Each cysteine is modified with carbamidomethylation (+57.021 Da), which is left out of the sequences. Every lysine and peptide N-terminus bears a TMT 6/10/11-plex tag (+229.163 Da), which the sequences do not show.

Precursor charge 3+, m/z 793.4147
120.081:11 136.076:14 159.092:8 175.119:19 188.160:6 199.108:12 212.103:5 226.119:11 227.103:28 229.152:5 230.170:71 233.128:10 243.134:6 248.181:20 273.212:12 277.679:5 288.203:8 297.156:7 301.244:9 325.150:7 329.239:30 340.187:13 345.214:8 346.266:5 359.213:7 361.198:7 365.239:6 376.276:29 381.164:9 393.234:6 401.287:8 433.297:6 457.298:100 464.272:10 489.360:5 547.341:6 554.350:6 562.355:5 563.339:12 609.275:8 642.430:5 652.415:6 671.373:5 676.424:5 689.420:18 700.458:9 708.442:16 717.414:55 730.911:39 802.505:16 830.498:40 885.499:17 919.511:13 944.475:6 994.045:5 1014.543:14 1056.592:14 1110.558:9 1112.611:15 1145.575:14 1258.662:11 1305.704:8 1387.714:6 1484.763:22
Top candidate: VQPYLPELM(ox)ECMLQLLR - 50%; else VQPYLPELMECM(ox)LQLLR - 35%
Protein: Importin-4 (IPO4, Q8TEX9); Neutral mass: 2377.222 Da
Marked peaks (first sequence): 136.076 is Imm-Y | 175.119 is y(1) | 230.170 is tag ion | 288.203 is y(2) | 301.244 is a(1) | 329.239 is b(1) | 340.187 is internal LPE | 401.287 is y(3) | 457.298 is b(2) | 554.350 is b(3) | 642.430 is y(5) | 689.420 is a(4) | 717.414 is b(4) | 802.505 is a(5) | 830.498 is b(5) | 1056.592 is b(7) | 1145.575 is y(9)-CH4SO | 1258.662 is y(10)-CH4SO | 1387.714 is y(11)-CH4SO | 1484.763 is y(12)-CH4SO

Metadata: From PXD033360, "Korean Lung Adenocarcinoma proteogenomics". Organism of origin: Homo sapiens. The sample: material: lung tissue; clinical group: never-smoker lung adenocarcinoma without EGFR or ALK alteration; extract: tryptic peptides, high-pH reversed-phase fraction, global proteome; fraction: 13. The proteins underwent trypsin digestion. Setup: Q Exactive, HCD.